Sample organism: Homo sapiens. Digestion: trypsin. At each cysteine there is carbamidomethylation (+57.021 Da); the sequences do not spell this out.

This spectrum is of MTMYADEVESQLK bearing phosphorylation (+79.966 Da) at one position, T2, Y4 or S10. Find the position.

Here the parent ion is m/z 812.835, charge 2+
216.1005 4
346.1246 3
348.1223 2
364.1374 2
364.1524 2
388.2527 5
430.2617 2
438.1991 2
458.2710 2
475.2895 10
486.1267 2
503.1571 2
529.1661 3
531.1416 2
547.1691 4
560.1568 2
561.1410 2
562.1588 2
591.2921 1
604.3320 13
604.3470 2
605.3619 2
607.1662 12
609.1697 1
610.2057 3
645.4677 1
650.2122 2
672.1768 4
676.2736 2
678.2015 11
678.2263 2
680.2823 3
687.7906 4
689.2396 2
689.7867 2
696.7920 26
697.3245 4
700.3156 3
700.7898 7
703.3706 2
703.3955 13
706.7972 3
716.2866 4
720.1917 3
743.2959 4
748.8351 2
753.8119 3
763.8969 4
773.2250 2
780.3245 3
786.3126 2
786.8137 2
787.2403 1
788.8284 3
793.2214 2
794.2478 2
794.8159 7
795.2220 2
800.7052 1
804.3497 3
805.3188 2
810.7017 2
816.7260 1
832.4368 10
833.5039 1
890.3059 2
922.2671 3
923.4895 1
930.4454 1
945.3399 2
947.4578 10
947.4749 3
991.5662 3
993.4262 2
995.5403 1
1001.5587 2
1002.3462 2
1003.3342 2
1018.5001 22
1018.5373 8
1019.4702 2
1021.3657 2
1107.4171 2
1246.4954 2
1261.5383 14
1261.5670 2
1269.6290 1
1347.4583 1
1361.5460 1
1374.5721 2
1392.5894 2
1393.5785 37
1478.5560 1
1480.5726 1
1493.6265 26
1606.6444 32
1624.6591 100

The evidence from b3 at 364.1374, y11^2+ at 696.7920 and y10 at 1261.5383 fits Y4 and not T2. The signal assigned to y5 at 604.3320, y6 at 703.3955 and y9 at 1018.5001 is compatible with Y4 and not with S10. Y4 is the site: MTMY[Phospho]ADEVESQLK.

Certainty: 0.99
Annotated peaks: [(388.2527, "y3"), (475.2895, "y4"), (604.3320, "y5"), (703.3955, "y6"), (832.4368, "y7"), (947.4749, "y8"), (1018.5001, "y9"), (1261.5383, "y10"), (1392.5894, "y11"), (696.7920, "y11^2+"), (1493.6265, "y12"), (364.1374, "b3"), (607.1662, "b4"), (678.2015, "b5"), (793.2214, "b6"), (922.2671, "b7"), (1478.5560, "b12"), (930.4454, "y8-17"), (1374.5721, "y11-18"), (687.7906, "y11-18^2+"), (346.1246, "b3-18"), (1003.3342, "b8-18"), (1347.4583, "b11-18"), (650.2122, "a5"), (1624.6591, "prec"), (561.1410, "internal MY[Phospho]AD")]